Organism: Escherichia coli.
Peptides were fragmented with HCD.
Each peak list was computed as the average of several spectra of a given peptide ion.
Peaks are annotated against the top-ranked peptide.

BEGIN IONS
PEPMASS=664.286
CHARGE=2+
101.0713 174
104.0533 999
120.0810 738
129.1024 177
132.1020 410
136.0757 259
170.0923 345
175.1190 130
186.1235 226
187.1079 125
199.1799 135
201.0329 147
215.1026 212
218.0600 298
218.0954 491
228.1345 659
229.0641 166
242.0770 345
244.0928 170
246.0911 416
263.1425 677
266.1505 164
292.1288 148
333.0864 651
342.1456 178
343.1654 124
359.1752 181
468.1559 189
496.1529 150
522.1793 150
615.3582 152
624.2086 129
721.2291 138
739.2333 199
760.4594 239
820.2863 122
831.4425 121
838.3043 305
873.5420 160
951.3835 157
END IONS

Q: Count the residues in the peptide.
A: 11 residues long.

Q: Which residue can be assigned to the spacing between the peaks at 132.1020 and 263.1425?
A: The distance between the peaks is 131.0405, which fits the residue mass of methionine (M), 131.0405.

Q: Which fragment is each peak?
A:
  104.0533 imm. M
  263.1425 y2
  228.1345 int(LN)
  333.0864 b3
  218.0954 int(NM-CO)
  246.0911 int(NM)
  132.1020 y1
  838.3043 b7
  218.0600 b2
  136.0757 imm. Y
  215.1026 int(DV)
  739.2333 b6
  468.1559 a4
  359.1752 y3-H2O
  101.0713 imm. Q
  244.0928 int(QD)
  951.3835 b8
  522.1793 int(DYQD)
  496.1529 b4
  292.1288 int(YQ)
  721.2291 b6-H2O
  624.2086 b5
  187.1079 int(DV-CO)
  343.1654 int(QDV)
  820.2863 b7-H2O

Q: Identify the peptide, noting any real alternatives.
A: GC(+57.02)DYQDVLNML
Confidence: 0.99

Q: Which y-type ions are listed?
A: y1 and y2.

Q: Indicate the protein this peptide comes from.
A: Sorbitol-6-phosphate 2-dehydrogenase (srlD, P05707), residues 224 to 234.

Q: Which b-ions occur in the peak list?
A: b2, b3, b4, b5, b6, b7 and b8.

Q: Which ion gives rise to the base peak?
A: The ion observed at m/z 104.0533 is imm. M. It represents the immonium ion of methionine.